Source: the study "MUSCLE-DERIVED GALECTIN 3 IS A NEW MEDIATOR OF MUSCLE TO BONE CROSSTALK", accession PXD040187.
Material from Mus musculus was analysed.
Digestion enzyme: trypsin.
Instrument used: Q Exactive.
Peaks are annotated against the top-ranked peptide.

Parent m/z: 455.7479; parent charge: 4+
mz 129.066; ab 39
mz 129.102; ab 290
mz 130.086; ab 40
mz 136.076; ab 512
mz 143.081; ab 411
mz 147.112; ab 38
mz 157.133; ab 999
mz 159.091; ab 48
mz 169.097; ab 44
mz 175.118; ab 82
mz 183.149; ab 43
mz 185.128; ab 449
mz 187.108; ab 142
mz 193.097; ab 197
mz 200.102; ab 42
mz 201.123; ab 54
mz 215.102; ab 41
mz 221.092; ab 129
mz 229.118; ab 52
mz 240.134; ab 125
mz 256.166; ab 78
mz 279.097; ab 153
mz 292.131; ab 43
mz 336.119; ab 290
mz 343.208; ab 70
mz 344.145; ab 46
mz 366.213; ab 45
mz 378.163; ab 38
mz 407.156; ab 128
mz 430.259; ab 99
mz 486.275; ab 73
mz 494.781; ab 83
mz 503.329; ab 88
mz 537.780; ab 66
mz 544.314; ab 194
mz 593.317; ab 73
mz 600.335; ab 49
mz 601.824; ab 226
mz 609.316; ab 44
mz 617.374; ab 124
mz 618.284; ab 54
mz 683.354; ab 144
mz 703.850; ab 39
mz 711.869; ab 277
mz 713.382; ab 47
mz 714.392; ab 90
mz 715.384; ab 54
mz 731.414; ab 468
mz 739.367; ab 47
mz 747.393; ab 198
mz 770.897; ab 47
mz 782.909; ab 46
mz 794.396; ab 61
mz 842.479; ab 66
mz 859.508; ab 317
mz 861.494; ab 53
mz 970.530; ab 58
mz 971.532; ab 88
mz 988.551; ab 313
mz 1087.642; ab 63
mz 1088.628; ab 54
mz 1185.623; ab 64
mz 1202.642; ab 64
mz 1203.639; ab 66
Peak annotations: 157.133 -> a2, 136.076 -> Imm-Y, 731.414 -> y6, 185.128 -> b2, 143.081 -> int(AA), 859.508 -> y7, 988.551 -> y8, 336.119 -> int(GYD), 129.102 -> y1-H2O, 711.869 -> y12++, 601.824 -> y10++, 747.393 -> y13++, 193.097 -> int(GY-CO), 544.314 -> y9++, 279.097 -> int(YD), 683.354 -> y11++, 187.108 -> int(DV-CO), 221.092 -> int(GY), 407.156 -> int(AGYD), 617.374 -> y5, 430.259 -> y7++, 714.392 -> y6-NH3, 971.532 -> y8-NH3, 503.329 -> y4, 494.781 -> y8++, 256.166 -> b3, 593.317 -> y10-NH3++, 1203.639 -> y10 isotope, 842.479 -> y7-NH3, 1202.642 -> y10, 1185.623 -> y10-NH3, 970.530 -> y8-H2O, 201.123 -> int(VE-CO), 229.118 -> int(VE), 344.145 -> int(DVE), 782.909 -> y14++, 366.213 -> y6++, 292.131 -> int(AGY), 200.102 -> int(AAG), 215.102 -> int(DV), 130.086 -> y1-NH3, 129.066 -> int(AG), 147.112 -> y1, 378.163 -> int(YDV)
Shortlist: {"ALAAAGYDVEKNNSRIK": 0.99}
Theoretical neutral mass: 1818.9588 Da
Explained intensity: 86%
Bonds covered: 13 of 16
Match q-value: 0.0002
Measured neutral mass: 1818.962 Da
Order not shown by the fragments: A1-L2, S14-I16